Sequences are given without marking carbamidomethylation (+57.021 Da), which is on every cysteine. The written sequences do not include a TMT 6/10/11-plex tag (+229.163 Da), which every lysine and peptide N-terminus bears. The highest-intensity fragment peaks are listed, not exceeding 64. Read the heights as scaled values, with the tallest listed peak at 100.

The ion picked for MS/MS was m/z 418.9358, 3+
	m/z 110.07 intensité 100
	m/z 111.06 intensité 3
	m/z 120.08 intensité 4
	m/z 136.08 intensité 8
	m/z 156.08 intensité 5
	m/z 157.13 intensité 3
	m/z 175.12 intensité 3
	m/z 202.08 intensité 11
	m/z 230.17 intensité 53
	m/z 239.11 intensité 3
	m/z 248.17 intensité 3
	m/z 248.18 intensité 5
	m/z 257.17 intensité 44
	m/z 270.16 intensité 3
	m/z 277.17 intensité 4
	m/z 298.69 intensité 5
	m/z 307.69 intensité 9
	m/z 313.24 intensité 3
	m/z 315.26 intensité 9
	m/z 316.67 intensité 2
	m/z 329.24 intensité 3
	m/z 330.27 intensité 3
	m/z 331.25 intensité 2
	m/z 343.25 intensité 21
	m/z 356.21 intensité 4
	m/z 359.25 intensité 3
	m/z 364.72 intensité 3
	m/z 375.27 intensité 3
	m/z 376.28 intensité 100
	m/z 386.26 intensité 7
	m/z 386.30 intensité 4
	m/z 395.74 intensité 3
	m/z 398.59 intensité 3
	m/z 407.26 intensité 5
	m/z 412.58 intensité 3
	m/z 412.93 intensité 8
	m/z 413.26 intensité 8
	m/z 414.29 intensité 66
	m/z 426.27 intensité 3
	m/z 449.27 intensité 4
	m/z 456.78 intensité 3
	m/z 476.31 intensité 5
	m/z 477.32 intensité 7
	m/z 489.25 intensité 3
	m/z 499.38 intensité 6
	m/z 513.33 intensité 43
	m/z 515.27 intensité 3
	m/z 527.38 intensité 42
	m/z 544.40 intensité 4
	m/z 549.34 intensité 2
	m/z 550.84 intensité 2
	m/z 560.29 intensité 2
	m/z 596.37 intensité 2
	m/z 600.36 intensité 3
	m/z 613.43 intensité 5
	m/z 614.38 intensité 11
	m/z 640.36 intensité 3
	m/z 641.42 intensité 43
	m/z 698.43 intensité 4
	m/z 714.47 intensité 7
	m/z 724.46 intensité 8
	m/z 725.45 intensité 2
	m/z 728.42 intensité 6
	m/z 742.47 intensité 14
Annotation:
  376.28 y1
  513.33 y2
  257.17 y2^2
  614.38 y3
  307.69 y3^2
  728.42 y4
  364.72 y4^2
  456.78 y6^2
  343.25 b1
  414.29 b2
  527.38 b3
  641.42 b4
  742.47 b5
  359.25 y1-NH3
  596.37 y3-H2O
  298.69 y3-H2O^2
  356.21 y4-NH3^2
  724.46 b5-H2O
  315.26 a1
  386.30 a2
  499.38 a3
  613.43 a4
  714.47 a5
  412.93 prec-H2O^3
  413.26 prec-NH3^3
  239.11 TH internal
  110.07 imm. H
  230.17 intact tag
Proposed peptide: IAINTHK (firm)
PTMs: only the fixed ones | Molecular formula: C51[13C]8H101N13[15N]2O14 | Monoisotopic mass: 1253.7862 Da | Matched intensity: 82% | Neutral mass: 1253.786 Da | Specificity: one end was not made by the enzyme | Stretches of unproven order: none

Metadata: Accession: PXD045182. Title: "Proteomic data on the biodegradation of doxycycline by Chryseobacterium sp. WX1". Derived from Chryseobacterium sp. P567. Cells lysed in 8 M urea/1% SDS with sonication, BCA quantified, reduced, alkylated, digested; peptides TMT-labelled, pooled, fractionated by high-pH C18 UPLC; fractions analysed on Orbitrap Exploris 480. Experimental condition: strain: WX1; material: cells; time: 24 h; medium: doxycycline degradation medium. Cleaved with trypsin. The fragmentation method was HCD, and the measurements were made on Orbitrap Exploris 480.